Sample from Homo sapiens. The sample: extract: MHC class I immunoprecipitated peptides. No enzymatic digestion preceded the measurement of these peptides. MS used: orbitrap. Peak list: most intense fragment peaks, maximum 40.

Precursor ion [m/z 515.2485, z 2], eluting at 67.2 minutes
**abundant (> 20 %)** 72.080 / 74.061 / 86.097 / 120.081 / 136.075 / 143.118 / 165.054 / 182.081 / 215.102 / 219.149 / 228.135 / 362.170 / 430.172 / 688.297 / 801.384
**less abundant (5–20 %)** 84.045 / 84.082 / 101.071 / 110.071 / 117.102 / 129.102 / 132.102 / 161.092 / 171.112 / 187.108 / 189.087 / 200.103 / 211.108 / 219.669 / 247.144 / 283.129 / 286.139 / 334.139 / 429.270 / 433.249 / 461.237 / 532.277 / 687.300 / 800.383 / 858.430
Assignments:
- y1 +Y, 182.081
- y2 +T, 283.129
- b2 +FV, 247.144
- b3 +D, 362.170
- b4 +V, 461.237
- b5 +A, 532.277
- a2, 219.149
- int. VA-CO, 143.118
- int. ST-CO, 161.092
- int. VA, 171.112
- int. VD-CO, 187.108
- int. ST, 189.087
- int. AQ, 200.103
- int. VD, 215.102
- int. DVA, 286.139
- V immonium, 72.080
- T immonium, 74.061
- Q-NH3 immonium, 84.045
- Q immonium, 101.071
- F immonium, 120.081
- Y immonium, 136.075
Proposed sequence: FVDVAQSTY
Confidence: confident, 99%
Theoretical neutral mass: 1028.4815 Da
Precursor mass error: +0.9 ppm
Backbone bonds with an ion: 6 of 8
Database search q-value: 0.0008
Neutral mass: 1028.482 Da